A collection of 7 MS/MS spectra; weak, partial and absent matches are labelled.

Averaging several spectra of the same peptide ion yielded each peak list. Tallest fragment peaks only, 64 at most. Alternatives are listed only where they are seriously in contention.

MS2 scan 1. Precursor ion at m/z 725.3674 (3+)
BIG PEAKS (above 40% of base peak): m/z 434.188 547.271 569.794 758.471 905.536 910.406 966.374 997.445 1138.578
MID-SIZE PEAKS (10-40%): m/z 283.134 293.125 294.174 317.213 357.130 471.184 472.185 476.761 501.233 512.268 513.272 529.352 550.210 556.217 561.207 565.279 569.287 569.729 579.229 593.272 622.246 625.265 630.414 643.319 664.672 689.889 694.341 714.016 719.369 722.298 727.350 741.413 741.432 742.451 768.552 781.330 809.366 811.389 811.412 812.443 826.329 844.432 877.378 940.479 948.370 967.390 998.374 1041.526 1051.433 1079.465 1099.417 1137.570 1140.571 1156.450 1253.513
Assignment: HADFPGSNN(deam)GTGLFQTIVGLK (98%)
Residues the ladder does not order: H1-F4, P5-G6, S7-N8, N9-G10, I17-V18, G19-K21
Fragment ions: [(317.21, "y3 +GLK"), (529.35, "y5 +IV"), (630.41, "y6 +T"), (758.47, "y7 +Q"), (905.54, "y8 +F"), (471.18, "b4"), (625.27, "b6 +PG"), (826.33, "b8 +SN"), (998.37, "b10 +N(deam)G"), (1099.42, "b11 +T"), (550.21, "b11²⁺"), (1156.45, "b12 +G"), (741.43, "y7-NH3"), (569.73, "b12-H2O²⁺"), (719.37, "precursor-H2O³⁺")]

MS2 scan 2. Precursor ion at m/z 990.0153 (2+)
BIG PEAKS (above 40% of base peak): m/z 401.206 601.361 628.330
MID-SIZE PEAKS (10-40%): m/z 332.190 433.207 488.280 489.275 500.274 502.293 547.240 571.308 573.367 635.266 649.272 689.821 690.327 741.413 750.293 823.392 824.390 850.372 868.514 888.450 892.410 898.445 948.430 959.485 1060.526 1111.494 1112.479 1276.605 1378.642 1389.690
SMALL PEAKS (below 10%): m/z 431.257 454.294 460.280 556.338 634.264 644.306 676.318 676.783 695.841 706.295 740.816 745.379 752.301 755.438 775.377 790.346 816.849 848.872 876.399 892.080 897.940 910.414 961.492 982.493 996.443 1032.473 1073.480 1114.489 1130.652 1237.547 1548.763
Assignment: IAFVGLPGLYVVN(deam)SDGSGGR (99%)
Residues the ladder does not order: I1-A2, P7-G8, S14-D15, G16-R20
Fragment ions: [(433.21, "y5"), (635.27, "y7 +SD"), (750.29, "y8 +N(deam)"), (948.43, "y10 +VV"), (1111.49, "y11 +Y"), (1378.64, "y14 +PGL"), (689.82, "y14²⁺"), (1548.76, "y16 +GL"), (824.39, "y17²⁺ +V"), (897.94, "y18²⁺ +F"), (332.19, "b3 +IAF"), (431.26, "b4 +V"), (488.28, "b5 +G"), (601.36, "b6 +L"), (755.44, "b8 +PG"), (868.51, "b9 +L"), (1130.65, "b11 +YV"), (547.24, "y11-H2O²⁺"), (460.28, "a5"), (573.37, "a6"), (489.28, "b5+i"), (690.33, "y14²⁺+i")]

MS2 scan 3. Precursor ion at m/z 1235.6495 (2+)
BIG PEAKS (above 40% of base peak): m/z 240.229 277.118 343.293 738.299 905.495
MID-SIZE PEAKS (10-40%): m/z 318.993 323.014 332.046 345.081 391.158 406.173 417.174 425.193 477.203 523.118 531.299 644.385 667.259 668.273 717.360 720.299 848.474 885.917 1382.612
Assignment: KFFAGDAPGYLDVALGGFIGWLR (60%); alternatively something else (40%)
Fragment ions: [(531.30, "y4"), (644.39, "y5 +I"), (848.47, "y7 +GF"), (905.50, "y8 +G")]

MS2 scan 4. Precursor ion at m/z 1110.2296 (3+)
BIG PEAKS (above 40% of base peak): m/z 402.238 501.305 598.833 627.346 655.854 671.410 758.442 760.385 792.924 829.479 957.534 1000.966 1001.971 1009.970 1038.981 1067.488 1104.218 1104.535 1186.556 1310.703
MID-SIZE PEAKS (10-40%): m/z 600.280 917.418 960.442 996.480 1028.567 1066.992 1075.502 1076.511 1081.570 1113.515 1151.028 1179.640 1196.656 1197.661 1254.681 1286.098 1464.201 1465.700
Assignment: LAIGGDVFHAVVFGC(cam)SDSSVGGPAAQASGLVGLGR (90%)
Residues the ladder does not order: L1-V12, G14-S19, P23-A24, G29-L30, G32-R35
Fragment ions: [(402.24, "y4"), (501.31, "y5 +V"), (671.41, "y7 +GL"), (758.44, "y8 +S"), (829.48, "y9 +A"), (957.53, "y10 +Q"), (1028.57, "y11 +A"), (1196.66, "y13 +PA"), (598.83, "y13²⁺"), (627.35, "y14²⁺ +G"), (1310.70, "y15 +G"), (655.85, "y15²⁺"), (1001.97, "y22²⁺"), (1075.50, "y23²⁺ +F"), (1179.64, "b12"), (960.44, "b19²⁺"), (1009.97, "b20²⁺ +V"), (1066.99, "b22²⁺ +GG"), (1151.03, "b24²⁺ +PA"), (1186.56, "b25²⁺ +A"), (1286.10, "b27²⁺ +QA"), (1464.20, "b31²⁺"), (1000.97, "b20-H2O²⁺"), (1104.22, "precursor-H2O³⁺"), (1104.54, "precursor-NH3³⁺"), (1067.49, "b22²⁺+i"), (1197.66, "y13+i")]

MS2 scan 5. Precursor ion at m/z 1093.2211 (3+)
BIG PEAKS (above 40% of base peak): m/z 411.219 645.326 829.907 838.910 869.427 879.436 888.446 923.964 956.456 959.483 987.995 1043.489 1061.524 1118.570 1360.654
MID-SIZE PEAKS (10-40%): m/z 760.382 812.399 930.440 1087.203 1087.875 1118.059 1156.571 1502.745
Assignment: HTHPAGSELLFVTQGTVAAGFISSGSNTVYTK (90%)
Residues the ladder does not order: H1-L9, L10-V12, T13-T16, S26-V29, Y30-K32
Fragment ions: [(411.22, "y3 +YTK"), (812.40, "y7"), (869.43, "y8 +G"), (956.46, "y9 +S"), (1156.57, "y11 +IS"), (1360.65, "y13 +GF"), (1502.75, "y15 +AA"), (930.44, "b9"), (645.33, "b12²⁺ +LFV"), (838.91, "b16²⁺"), (888.45, "b17²⁺ +V"), (923.96, "b18²⁺ +A"), (959.48, "b19²⁺ +A"), (988.00, "b20²⁺ +G"), (1061.52, "b21²⁺ +F"), (1118.06, "b22²⁺ +I"), (829.91, "b16-H2O²⁺"), (879.44, "b17-H2O²⁺"), (1087.20, "precursor-H2O³⁺"), (1118.57, "b22²⁺+i")]

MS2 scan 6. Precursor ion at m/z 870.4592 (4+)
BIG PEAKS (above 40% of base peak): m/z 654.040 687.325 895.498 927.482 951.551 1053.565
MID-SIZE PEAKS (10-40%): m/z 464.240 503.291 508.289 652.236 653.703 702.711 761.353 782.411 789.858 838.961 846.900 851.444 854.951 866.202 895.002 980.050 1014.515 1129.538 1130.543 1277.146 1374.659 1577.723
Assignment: HRPIGIGVQGLADTFILLGM(ox)PFDSPEAQQLNK (90%)
Residues the ladder does not order: H1-G7, V8-G10, L11-L17, P21-F22, P25-K32
Fragment ions: [(927.48, "y8"), (464.24, "y8²⁺"), (1014.52, "y9 +S"), (1129.54, "y10 +D"), (687.33, "y12²⁺ +PF"), (1577.72, "y14 +GM(ox)"), (1374.66, "y25²⁺"), (508.29, "b10²⁺"), (895.00, "b17²⁺"), (951.55, "b18²⁺ +L"), (980.05, "b19²⁺ +G"), (653.70, "b19³⁺"), (1053.57, "b20²⁺ +M(ox)"), (702.71, "b20³⁺"), (851.44, "b24³⁺"), (866.20, "precursor-NH3⁴⁺"), (654.04, "b19³⁺+i"), (1130.54, "y10+i")]

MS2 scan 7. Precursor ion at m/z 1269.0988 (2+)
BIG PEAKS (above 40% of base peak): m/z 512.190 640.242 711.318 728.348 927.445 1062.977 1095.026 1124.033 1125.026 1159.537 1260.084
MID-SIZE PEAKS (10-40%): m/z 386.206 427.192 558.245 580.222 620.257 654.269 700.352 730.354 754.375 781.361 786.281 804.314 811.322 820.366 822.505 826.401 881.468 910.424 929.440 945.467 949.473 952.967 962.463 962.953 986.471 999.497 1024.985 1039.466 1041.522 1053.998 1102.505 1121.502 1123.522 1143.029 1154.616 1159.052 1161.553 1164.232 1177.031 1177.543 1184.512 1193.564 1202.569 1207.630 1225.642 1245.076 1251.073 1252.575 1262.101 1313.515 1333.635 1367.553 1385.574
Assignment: LANDGSGIGAALLAASHSQYQYGASD (90%)
Residues the ladder does not order: L1-A2, N3-S6, G7-I8, G9-A11, L12-A14, A15-Y20
Fragment ions: [(512.19, "y5"), (640.24, "y6 +Q"), (1313.52, "y12"), (1177.03, "y24²⁺"), (558.25, "b6"), (728.35, "b8 +GI"), (927.45, "b11 +GAA"), (949.47, "b20²⁺"), (1095.03, "b22²⁺ +QY"), (1123.52, "b23²⁺ +G"), (1159.05, "b24²⁺ +A"), (1202.57, "b25²⁺ +S"), (786.28, "y7-NH3"), (1367.55, "y13-NH3"), (952.97, "y19-H2O²⁺"), (1024.99, "y21-H2O²⁺"), (1054.00, "y22-NH3²⁺"), (711.32, "b8-NH3"), (910.42, "b11-NH3"), (1207.63, "b14-NH3"), (1193.56, "b25-H2O²⁺"), (700.35, "a8"), (1260.08, "precursor-H2O²⁺"), (1124.03, "b23²⁺+i"), (1159.54, "b24²⁺+i"), (1177.54, "y24²⁺+i")]

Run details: Sample species: Zea mays. Fragmentation was carried out by CID.